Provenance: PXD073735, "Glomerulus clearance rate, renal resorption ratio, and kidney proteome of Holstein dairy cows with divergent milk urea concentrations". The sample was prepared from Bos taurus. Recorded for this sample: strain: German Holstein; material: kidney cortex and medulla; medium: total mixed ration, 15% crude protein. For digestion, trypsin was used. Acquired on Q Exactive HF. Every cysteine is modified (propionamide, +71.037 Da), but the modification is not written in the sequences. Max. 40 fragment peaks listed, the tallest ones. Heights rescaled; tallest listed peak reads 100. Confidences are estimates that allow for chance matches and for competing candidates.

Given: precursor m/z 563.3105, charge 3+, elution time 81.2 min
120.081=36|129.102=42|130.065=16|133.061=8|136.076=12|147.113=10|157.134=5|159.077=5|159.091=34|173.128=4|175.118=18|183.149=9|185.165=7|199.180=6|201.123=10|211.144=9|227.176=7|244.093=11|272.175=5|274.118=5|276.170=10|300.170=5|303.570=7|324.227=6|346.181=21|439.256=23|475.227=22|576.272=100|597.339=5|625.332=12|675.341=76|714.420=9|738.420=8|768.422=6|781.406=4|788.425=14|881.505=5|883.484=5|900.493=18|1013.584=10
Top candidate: FKPLLDWLVTENGR
Probability: 99%
Mods: none | Chemical formula: C79H122N20O21 | Calculated mass: 1686.9093 Da | Intensity explained: 77% | Bonds covered: 8 of 13 | Protein match: Angiotensin-converting enzyme (ACE, P12820) | Location: 1201-1214 | Cleavage: one end was not made by the enzyme | Order not shown by the fragments: F1-K2, P3-D6, N12-G13
Assignments: 120.081: Imm-F, 159.091: Imm-W, 173.128: int VT-CO, 175.118: y1, 183.149: int PL-CO, 199.180: int LL-CO, 201.123: int VT, 211.144: int PL, 227.176: int LL, 244.093: int EN, 272.175: int WL-CO, 276.170: b2, 300.170: int WL, 324.227: int PLL, 346.181: y3, 439.256: int PLLD, 475.227: y4, 576.272: y5, 625.332: int PLLDW, 675.341: y6, 714.420: b6, 738.420: int PLLDWL, 788.425: y7, 900.493: b7, 1013.584: b8